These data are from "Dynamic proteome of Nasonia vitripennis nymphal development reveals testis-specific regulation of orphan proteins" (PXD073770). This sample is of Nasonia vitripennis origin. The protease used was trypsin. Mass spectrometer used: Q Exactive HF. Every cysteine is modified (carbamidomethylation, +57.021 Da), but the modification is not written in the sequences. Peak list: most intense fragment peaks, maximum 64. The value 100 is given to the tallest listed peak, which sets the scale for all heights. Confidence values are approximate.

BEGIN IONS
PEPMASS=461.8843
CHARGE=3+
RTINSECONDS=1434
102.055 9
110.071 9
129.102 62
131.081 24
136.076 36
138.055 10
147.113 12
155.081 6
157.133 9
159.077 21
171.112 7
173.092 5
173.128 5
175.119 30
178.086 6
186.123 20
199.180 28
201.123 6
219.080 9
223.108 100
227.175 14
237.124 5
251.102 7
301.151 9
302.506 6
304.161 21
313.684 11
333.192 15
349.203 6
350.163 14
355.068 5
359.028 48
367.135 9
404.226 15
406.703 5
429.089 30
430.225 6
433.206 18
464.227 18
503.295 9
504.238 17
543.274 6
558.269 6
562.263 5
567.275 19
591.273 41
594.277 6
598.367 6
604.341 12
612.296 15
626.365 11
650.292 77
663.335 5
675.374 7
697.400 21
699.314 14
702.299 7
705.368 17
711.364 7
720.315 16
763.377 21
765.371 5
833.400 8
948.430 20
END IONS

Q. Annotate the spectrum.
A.
175.119 → y1
304.161 → y2
433.206 → y3
504.238 → y4
591.273 → y5
720.315 → y6
833.400 → y7
948.430 → y8
567.275 → y10^2
251.102 → b2
702.299 → y6-18
558.269 → y10-18^2
223.108 → a2
301.151 → int. GKD
102.055 → immonium E
136.076 → immonium Y

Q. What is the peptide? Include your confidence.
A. SYGKDLESAEER, high
Another precursor seems to contribute: KPVGDDVATVTQR (3+, m/z 462.58): y3 404.226, y4 503.295, y5 604.341, b6 612.296, y6 675.374, b7 711.364